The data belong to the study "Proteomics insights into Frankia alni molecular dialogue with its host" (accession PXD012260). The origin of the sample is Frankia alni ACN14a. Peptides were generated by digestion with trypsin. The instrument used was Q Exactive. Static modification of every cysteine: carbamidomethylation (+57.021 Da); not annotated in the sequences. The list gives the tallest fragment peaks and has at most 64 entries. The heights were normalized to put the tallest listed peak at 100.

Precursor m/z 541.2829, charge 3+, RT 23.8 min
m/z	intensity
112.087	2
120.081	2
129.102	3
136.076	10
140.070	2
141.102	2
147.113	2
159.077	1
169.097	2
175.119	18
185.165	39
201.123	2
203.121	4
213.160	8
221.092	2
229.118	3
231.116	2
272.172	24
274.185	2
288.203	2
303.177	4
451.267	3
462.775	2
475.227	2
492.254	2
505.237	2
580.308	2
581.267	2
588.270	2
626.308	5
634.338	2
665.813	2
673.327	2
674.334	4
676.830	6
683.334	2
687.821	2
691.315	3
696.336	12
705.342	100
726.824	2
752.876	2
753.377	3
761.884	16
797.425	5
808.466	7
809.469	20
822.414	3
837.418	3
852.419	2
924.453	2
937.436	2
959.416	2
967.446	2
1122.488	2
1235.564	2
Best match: VIGTASRDNQEYLR
ID confidence: confident
Formula: C68H112N22O24 | Calculated mass: 1620.8220 Da | Mass error: +3.0 ppm | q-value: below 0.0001 | Protein match: Oxidoreductase (FRAAL3434, Q0RK80) | Organism: Frankia alni | Precursor neutral mass: 1620.827 Da | Order taken from the database: A5-R7, N9-Q10
Fragment annotation:
y12++ 705.34
a2+ 185.17
y1+ 175.12
y13++ 761.88
y12-H2O++ 696.34
imm(Y) 136.08
b2+ 213.16
y11++ 676.83
y10++ 626.31
y3+ 451.27
y13-NH3++ 753.38
y6+ 822.41
y7+ 937.44
y13-H2O++ 752.88
imm(R-NH3) 112.09
y2+ 288.20
y4+ 580.31
int(GT) 159.08